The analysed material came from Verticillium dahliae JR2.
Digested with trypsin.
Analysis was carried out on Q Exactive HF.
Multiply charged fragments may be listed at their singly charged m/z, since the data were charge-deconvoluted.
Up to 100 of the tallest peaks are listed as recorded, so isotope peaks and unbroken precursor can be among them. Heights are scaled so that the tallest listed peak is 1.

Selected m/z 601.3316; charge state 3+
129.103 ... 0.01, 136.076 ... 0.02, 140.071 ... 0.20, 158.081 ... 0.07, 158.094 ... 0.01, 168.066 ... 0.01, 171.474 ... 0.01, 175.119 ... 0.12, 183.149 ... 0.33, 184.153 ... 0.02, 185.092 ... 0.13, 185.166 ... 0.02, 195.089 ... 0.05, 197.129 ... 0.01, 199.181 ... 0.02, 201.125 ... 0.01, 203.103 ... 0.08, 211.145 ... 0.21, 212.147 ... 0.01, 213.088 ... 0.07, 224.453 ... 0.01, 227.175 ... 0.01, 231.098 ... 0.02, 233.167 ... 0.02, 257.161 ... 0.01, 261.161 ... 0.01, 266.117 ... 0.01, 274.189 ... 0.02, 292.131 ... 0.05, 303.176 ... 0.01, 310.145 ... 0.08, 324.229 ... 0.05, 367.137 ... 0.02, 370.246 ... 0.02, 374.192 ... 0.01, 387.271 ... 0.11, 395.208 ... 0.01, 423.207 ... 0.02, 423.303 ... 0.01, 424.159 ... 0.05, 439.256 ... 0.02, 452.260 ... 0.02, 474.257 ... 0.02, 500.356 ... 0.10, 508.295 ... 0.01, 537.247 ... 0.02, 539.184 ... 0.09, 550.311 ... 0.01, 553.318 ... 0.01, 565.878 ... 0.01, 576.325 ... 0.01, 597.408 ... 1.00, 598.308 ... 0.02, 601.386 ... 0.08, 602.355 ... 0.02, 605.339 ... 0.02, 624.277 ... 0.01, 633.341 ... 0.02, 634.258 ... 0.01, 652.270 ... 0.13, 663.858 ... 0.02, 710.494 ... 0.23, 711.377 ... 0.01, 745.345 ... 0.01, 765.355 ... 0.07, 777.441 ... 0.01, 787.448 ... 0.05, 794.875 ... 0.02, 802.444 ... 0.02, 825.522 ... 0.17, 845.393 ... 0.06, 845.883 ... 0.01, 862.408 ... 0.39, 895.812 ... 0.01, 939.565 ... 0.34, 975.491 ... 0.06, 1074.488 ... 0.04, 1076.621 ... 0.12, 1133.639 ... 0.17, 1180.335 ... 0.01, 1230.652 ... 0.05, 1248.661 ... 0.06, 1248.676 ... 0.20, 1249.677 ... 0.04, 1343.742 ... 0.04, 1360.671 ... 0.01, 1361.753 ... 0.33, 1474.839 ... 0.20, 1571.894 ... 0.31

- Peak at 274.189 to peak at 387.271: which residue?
  Spacing 113.082 -> leucine or isoleucine (L/I), residue mass 113.084.

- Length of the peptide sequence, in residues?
  16 residues long.

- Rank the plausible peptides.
  ETPLIDGHNDLPILVR - very high, 99%

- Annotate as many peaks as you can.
  m/z 158.094: y1-NH3
m/z 175.119: y1
m/z 183.149: int. PL-CO
m/z 184.153: int. PL-CO M+1
m/z 195.089: int. GH
m/z 199.181: int. LI-CO
m/z 203.103: a2
m/z 211.145: int. PL
m/z 212.147: int. PL M+1
m/z 213.088: b2-H2O
m/z 227.175: int. LI
m/z 231.098: b2
m/z 257.161: y2-NH3
m/z 274.189: y2
m/z 324.229: int. PLI
m/z 367.137: int. HND
m/z 370.246: y3-NH3
m/z 387.271: y3
m/z 423.207: b8-H2O 2+
m/z 424.159: int. DGHN
m/z 439.256: int. PLID
m/z 500.356: y4
m/z 597.408: y5
m/z 710.494: y6
m/z 777.441: y14-H2O 2+
m/z 825.522: y7
m/z 939.565: y8
m/z 1074.488: b10-H2O
m/z 1076.621: y9
m/z 1133.639: y10
m/z 1230.652: y11-H2O
m/z 1248.676: y11
m/z 1249.677: y11 M+1
m/z 1343.742: y12-H2O
m/z 1361.753: y12
m/z 1474.839: y13
m/z 1571.894: y14

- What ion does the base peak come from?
  The peak at m/z 597.408 belongs to y5, i.e. the last 5 residues (PILVR), charge 1+.

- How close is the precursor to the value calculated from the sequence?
  Theoretical m/z = 601.3317, thus error = -0.2 ppm.

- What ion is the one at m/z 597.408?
  m/z: 597.408 | Ion: y5 | Description: the last 5 residues (PILVR), charge 1+